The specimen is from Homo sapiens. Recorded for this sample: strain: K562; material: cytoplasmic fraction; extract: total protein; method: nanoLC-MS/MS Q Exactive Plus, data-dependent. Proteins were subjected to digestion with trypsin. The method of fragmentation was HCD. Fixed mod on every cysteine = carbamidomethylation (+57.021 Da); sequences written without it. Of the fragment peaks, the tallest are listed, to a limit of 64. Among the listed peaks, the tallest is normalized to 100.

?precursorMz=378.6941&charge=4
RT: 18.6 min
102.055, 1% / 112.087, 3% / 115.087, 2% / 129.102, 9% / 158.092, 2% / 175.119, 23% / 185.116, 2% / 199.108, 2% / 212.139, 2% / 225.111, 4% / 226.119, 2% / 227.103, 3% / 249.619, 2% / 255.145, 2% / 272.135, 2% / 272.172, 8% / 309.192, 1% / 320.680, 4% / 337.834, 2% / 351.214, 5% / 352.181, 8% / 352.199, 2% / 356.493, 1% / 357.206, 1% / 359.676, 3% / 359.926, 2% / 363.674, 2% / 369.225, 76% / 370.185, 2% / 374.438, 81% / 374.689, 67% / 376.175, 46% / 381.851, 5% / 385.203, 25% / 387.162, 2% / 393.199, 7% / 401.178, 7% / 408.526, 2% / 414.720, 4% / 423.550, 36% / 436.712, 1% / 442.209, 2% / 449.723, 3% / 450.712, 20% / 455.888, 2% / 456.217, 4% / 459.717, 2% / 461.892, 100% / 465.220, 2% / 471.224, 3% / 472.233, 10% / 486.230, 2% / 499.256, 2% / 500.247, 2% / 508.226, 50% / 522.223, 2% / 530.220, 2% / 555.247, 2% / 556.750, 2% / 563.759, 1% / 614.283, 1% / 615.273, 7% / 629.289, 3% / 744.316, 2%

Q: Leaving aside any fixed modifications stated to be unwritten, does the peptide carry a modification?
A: No reportable modification.

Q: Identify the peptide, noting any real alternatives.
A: KDDRVEERDPPR
Posterior probability: 99%

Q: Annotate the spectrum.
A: {"E immonium": 102.055, "R-17 immonium": 112.087, "y1-17": 158.092, "y1": 175.119, "y3(2+)": 185.116, "b2-18": 226.119, "b2-17": 227.103, "b4-17(2+)": 249.619, "y2-17": 255.145, "internal DR": 272.135, "y2": 272.172, "y5(2+)": 320.680, "y3-18": 351.214, "y3-17": 352.199, "b6-17(2+)": 363.674, "y3": 369.225, "parent-17(4+)": 374.438, "parent-17(4+)+i": 374.689, "b9(3+)": 381.851, "y6(2+)": 385.203, "internal DDR": 387.162, "internal ERD": 401.178, "y10(3+)": 423.550, "b7(2+)": 436.712, "y7(2+)": 449.723, "y11(3+)": 461.892, "internal DDRV": 486.230, "y8(2+)": 499.256, "internal DRVE": 500.247, "internal EERD": 530.220, "b9-17(2+)": 563.759}

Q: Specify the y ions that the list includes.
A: y1, y2, y3, y5, y6, y7, y8, y10 and y11.

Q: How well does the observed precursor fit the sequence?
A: Against the calculated m/z of 378.6945, the error is -1.0 ppm.

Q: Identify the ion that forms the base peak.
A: You are looking at y11(3+) at m/z 461.892, which corresponds to the last 11 residues (DDRVEERDPPR), charge 3+.

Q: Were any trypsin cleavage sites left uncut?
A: Cleavage did not occur after K1, R4 and R8; the total is 3.